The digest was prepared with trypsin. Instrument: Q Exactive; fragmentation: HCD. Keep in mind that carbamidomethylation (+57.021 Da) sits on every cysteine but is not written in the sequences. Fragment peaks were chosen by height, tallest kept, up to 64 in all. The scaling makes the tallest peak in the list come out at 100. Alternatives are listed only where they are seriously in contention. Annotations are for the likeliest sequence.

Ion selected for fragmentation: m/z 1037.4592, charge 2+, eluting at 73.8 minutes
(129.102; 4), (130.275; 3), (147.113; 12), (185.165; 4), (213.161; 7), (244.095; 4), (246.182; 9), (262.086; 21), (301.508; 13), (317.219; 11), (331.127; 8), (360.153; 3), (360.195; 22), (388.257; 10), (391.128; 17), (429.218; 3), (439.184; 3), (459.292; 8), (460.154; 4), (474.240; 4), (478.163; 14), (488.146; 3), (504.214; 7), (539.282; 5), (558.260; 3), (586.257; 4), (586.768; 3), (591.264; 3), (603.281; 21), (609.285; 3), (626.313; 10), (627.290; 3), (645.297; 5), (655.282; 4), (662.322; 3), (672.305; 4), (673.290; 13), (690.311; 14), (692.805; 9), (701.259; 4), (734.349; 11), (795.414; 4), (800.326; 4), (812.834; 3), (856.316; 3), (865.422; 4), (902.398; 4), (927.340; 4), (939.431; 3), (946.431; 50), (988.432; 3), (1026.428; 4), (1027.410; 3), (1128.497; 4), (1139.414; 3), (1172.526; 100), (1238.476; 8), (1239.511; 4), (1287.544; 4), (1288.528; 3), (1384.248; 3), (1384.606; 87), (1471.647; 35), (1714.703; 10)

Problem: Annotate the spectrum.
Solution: y1-H2O = 129.102 | y1 = 147.113 | a2 = 185.165 | b2 = 213.161 | internal NE = 244.095 | y2 = 246.182 | internal M(ox)N = 262.086 | y3 = 317.219 | internal NES = 331.127 | b3 = 360.195 | y4 = 388.257 | internal M(ox)NE = 391.128 | internal PDPE = 439.184 | y5 = 459.292 | b4 = 474.240 | internal M(ox)NES = 478.163 | internal PDCD = 488.146 | internal LM(ox)NE = 504.214 | b5-CH4SO = 539.282 | b5-NH3 = 586.257 | y11(2+) = 586.768 | b5 = 603.281 | b6-CH4SO = 626.313 | a6 = 662.322 | b6-H2O = 672.305 | b6-NH3 = 673.290 | b6 = 690.311 | y13(2+) = 692.805 | y7 = 734.349 | b8 = 902.398 | y9 = 946.431 | b10 = 1128.497 | y11 = 1172.526 | y12 = 1287.544 | y13 = 1384.606 | y14 = 1471.647 | y16 = 1714.703

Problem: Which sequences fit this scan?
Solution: VLM(ox)NESPDPEPDCDAAAVK
Certainty: 0.99

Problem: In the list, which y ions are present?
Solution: y1, y2, y3, y4, y5, y7, y9, y11, y12, y13, y14 and y16.

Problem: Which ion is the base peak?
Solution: The peak at m/z 1172.526 belongs to y11, i.e. the last 11 residues (PEPDCDAAAVK), charge 1+.

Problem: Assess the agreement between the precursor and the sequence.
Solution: Expected m/z 1037.4588; deviation +0.4 ppm.